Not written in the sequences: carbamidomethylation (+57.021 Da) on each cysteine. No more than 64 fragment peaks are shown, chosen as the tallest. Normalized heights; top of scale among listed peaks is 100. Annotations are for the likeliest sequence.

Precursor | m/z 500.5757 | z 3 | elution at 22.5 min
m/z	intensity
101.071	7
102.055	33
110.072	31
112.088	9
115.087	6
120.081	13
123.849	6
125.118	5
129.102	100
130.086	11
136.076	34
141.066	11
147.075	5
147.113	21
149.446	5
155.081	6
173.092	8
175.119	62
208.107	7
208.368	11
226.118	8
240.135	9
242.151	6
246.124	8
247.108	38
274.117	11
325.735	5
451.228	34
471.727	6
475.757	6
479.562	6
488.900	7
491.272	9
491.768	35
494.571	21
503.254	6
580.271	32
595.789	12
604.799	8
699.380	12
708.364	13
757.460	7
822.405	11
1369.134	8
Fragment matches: a1 101.071; immonium E 102.055; immonium R-NH3 112.088; immonium F 120.081; immonium Y 136.076; y1 175.119; y3^2+ 226.118; b2-H2O 274.117; y3 451.228; y7^2+ 475.757; precursor-H2O^3+ 494.571; y4 580.271; y9-H2O^2+ 595.789; y9^2+ 604.799; y5 708.364; y6 822.405
Interpretation: QYEEKNKEFER
How sure: 99%
Mods: none | Molecular formula: C65H98N18O23 | Precursor error: +0.0 ppm | Intensity explained: 44% | Source protein: Leucine-rich repeat flightless-interacting protein 1 (LRRFIP1, Q32MZ4) | Residues: 212-222 | Taxon: Homo sapiens

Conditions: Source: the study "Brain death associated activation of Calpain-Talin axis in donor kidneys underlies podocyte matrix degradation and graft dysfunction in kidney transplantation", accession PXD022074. The sample derives from Homo sapiens. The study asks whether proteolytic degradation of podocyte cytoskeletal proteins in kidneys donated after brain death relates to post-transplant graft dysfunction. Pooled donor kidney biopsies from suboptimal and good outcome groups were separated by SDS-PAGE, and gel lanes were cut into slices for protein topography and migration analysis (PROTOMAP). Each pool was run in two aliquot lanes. Recorded for this sample: run type: fraction series; material: kidney cortex biopsy, pooled; fraction: gel slice 06. Enzymatic digestion was performed using trypsin. Acquired on Q Exactive HF.